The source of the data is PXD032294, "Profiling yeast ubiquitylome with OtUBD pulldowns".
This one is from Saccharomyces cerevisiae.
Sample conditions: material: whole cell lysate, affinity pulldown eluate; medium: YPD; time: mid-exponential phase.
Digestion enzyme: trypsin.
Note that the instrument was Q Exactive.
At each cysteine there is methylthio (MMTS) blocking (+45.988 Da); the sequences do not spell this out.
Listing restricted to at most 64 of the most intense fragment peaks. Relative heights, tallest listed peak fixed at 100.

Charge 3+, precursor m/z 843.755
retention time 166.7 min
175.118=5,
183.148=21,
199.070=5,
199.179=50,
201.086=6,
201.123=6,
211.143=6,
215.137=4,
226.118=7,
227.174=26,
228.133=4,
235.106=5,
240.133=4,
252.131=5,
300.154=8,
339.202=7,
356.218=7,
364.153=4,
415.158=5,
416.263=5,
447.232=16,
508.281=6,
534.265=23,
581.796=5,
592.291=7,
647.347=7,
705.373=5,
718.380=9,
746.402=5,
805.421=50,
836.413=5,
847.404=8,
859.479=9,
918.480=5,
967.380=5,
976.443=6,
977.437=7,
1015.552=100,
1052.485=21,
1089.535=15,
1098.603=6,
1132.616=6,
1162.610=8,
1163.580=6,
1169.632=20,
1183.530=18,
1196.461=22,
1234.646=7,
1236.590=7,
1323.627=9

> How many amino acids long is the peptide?
23 residues.

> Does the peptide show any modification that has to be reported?
Yes, as follows: oxidation on M13.

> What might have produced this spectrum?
{"LIEFGFTDEMIAM(ox)PISALSGGWK": "99%"}

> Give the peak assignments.
y4 (447.232) | y5 (534.265) | y6 (647.347) | y7 (718.380) | y8 (805.421) | y10 (1015.552) | y10++ (508.281) | y11++ (581.796) | b2 (227.174) | b3 (356.218) | b9 (1052.485) | b10 (1183.530) | y12-CH4SO (1169.632) | a2 (199.179) | internal-PI-CO (183.148) | internal-IS (201.123) | internal-PI (211.143)